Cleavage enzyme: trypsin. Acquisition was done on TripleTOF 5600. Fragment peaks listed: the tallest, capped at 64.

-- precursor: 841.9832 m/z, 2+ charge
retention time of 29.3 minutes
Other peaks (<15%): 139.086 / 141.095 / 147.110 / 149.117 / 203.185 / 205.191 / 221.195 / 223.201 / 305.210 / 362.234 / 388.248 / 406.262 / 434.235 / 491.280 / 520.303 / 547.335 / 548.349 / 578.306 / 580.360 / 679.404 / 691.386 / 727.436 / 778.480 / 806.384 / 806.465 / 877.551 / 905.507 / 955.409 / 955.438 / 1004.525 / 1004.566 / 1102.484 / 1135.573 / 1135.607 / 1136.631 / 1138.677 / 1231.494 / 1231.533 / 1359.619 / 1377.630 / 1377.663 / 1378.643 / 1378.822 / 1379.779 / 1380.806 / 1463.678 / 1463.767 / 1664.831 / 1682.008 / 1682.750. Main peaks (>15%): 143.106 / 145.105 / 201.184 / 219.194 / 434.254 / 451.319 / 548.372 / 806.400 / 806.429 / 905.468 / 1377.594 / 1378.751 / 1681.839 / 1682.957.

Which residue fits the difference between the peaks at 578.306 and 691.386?
With a residue mass of 113.084, leucine or isoleucine (L/I) matches the gap of 113.080.

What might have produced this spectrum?
(itraq8)-EGSLDVVMPK(itraq8) - near certain

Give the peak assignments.
a(1) = 406.262, b(1) = 434.254, y(1) = 451.319, b(2) = 491.280, y(2) = 548.372, b(3) = 578.306, y(3) = 679.404, b(4) = 691.386, y(4) = 778.480, b(5) = 806.429, y(5) = 877.551, b(7) = 1004.566, b(8) = 1135.607, precursor = 1682.957

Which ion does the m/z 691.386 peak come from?
The peak at m/z 691.386 is the ion b(4), which here means the first 4 residues (EGSL), charge 1+.